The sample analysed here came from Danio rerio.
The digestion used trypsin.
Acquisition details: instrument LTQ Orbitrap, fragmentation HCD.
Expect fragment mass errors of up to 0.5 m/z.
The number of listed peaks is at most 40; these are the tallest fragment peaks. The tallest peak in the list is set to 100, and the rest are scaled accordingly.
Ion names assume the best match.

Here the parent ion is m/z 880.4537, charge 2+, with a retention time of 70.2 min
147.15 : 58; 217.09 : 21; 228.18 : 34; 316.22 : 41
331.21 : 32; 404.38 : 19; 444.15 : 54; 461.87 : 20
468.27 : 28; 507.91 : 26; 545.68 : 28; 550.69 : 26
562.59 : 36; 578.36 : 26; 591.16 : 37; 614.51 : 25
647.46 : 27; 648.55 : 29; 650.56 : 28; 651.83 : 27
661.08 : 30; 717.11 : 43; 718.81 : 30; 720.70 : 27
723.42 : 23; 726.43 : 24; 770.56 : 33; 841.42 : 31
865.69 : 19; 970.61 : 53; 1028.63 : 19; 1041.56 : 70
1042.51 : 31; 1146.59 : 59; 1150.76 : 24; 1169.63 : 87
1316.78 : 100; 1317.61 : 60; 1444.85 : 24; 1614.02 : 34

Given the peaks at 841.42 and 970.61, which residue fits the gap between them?
The two peaks differ by 129.19; this matches glutamate (E), residue mass 129.04.

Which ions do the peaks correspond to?
147.15: y1; 331.21: y3; 614.51: y6; 770.56: y7; 841.42: y8; 970.61: y9; 1041.56: y10; 1169.63: y11; 1316.78: y12; 1444.85: y13; 217.09: b2; 316.22: b3; 444.15: b4; 591.16: b5; 1146.59: b10; 1614.02: b15; 1042.51: y10 iso1; 1317.61: y12 iso1

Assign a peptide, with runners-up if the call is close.
TDVQFQAEARPSVALQ
Match confidence: firm

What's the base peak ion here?
m/z 1316.78: y12, the last 12 residues (FQAEARPSVALQ), charge 1+.

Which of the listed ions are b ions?
b2, b3, b4, b5, b10 and b15.